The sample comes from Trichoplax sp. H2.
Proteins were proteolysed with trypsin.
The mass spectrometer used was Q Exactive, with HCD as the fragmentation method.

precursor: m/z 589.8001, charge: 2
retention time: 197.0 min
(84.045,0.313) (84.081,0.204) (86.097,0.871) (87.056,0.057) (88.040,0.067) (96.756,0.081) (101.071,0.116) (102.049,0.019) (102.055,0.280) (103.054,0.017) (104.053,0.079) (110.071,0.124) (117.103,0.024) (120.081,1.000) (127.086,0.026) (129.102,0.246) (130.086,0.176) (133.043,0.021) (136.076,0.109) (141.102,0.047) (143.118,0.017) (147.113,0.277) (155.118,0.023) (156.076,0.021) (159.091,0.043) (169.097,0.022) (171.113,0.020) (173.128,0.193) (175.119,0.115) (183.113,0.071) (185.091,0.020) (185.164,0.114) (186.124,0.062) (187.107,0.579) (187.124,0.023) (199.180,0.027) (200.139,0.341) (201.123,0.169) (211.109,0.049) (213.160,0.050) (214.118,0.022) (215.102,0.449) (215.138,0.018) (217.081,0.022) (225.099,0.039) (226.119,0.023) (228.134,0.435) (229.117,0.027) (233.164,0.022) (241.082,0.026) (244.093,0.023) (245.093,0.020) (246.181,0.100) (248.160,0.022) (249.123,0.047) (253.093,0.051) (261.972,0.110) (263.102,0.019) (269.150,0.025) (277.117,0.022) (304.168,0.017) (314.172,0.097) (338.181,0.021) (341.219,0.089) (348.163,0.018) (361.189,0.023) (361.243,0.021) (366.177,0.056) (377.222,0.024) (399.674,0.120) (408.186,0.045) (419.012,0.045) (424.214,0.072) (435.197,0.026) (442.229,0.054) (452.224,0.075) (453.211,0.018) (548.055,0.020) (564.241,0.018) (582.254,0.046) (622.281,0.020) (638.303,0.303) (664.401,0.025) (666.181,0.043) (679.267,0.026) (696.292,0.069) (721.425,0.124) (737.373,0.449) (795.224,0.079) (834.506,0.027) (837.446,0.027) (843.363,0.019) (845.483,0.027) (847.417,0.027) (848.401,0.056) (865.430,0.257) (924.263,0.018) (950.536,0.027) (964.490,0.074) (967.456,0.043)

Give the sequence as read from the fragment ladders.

The precursor ion (m/z 589.8001, charge 2+) has a neutral mass of 1177.586 Da.

y ladder, read from the C-terminal end, beginning with water plus a proton (19.018):
y1 175.119: +156.101 = R
y2 338.181: +163.062 = Y
y3 452.224: +114.043 = N
y4 638.303: +186.079 = W
y5 737.373: +99.070 = V
y6 865.430: +128.057 = Q
y7 964.490: +99.060 = V
Between the last y ion and the whole peptide (MH+): 214.10 = a gap (could be D + V, in either order)

Beginning at a proton (1.007), read the b ions from the N-terminus:
b2 215.102: +214.095 = a gap (could be D + V, in either order)
b3 314.172: +99.070 = V
b4 442.229: +128.057 = Q

Combined: [gap 214.095]VQVWNYR. These steps give only the mass of each gap.

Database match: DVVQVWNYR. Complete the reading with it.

214.095: DV, 214.095 by calculation
Whole peptide: calculated 1177.588 Da, measured 1177.586.

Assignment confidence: confident
Assigned peaks: {"y1": 175.12, "y2": 338.18, "y3": 452.22, "y4": 638.30, "y5": 737.37, "y6": 865.43, "y7": 964.49, "b2": 215.10, "b3": 314.17, "b4": 442.23, "y3-NH3": 435.20, "y6-NH3": 848.40, "b4-H2O": 424.21, "a1": 88.04, "a2": 187.11, "Q-NH3 immonium": 84.05, "N immonium": 87.06, "Q immonium": 101.07, "Y immonium": 136.08, "W immonium": 159.09}